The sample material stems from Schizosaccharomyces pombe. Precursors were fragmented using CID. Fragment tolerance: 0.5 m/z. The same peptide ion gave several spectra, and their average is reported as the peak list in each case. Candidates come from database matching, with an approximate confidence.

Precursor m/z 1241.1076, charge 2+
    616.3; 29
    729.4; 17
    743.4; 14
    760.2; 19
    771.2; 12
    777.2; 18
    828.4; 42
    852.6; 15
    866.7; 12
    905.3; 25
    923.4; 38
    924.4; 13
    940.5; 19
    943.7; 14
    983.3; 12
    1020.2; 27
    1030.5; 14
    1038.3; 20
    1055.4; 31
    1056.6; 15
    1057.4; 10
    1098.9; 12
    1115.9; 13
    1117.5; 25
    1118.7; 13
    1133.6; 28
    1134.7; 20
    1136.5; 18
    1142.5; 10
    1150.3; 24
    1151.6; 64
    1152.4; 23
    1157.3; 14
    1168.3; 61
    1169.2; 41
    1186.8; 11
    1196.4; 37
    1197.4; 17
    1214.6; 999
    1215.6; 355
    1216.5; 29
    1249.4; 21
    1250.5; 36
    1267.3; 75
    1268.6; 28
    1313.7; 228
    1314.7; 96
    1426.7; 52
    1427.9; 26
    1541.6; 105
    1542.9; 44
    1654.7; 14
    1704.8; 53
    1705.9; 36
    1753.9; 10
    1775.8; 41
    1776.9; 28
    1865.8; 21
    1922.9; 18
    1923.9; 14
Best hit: GLNNC[Carbamidomethyl]FAYDIVPSSDVIEQALR
Match probability: 99%
Molecular formula: C108H169N29O36S; Monoisotopic mass: 2480.2006 Da; Bond coverage: 10 of 21; From protein: Cytochrome c oxidase subunit 6, mitochondrial (cox6, Q9UTF6); Residues: 67-88; Protein's organism: Schizosaccharomyces pombe; Residues the ladder does not order: G1-F6, S14-D15, V16-I17, E18-R22
Marked peaks:
mz,ion
616.3,y5
828.4,y7 +VI
1030.5,y9 +SD
1117.5,y10 +S
1214.6,y11 +P
1313.7,y12 +V
1426.7,y13 +I
1541.6,y14 +D
1704.8,y15 +Y
1775.8,y16 +A
1055.4,b9
1168.3,b10 +I
1865.8,b17
1196.4,y11-H2O
760.2,b7-NH3
923.4,b8-NH3
1038.3,b9-NH3
1150.3,b10-H2O
1249.4,b11-H2O
1250.5,b11-NH3
924.4,b8-NH3+i
1056.6,b9+i
1118.7,y10+i
1169.2,b10+i
1197.4,y11-H2O+i
1215.6,y11+i
1314.7,y12+i
1705.9,y15+i
1776.9,y16+i